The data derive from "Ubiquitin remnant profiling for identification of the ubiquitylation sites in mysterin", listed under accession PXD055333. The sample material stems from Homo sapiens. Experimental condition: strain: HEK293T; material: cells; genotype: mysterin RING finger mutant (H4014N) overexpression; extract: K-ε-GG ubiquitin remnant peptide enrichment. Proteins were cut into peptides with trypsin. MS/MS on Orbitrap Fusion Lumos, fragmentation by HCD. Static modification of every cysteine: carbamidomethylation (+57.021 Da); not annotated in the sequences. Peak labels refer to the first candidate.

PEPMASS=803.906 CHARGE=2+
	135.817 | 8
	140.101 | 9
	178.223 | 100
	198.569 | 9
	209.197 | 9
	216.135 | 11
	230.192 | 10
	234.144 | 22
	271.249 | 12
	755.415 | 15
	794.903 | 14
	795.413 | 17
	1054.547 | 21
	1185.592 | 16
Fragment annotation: 234.144 (y2), 1054.547 (b8), 1185.592 (b9), 794.903 (parent-H2O^2+), 216.135 (y2-H2O)
ID: GRPCK[+114.0429]IVEMSTSK
Conf.: probable, 90%
Close rivals: nothing close
Elemental formula: C65H115N21O22S2
Calculated monoisotopic mass: 1605.7967 Da
Intensity explained: 31%
Backbone bonds with an ion: 3 of 12
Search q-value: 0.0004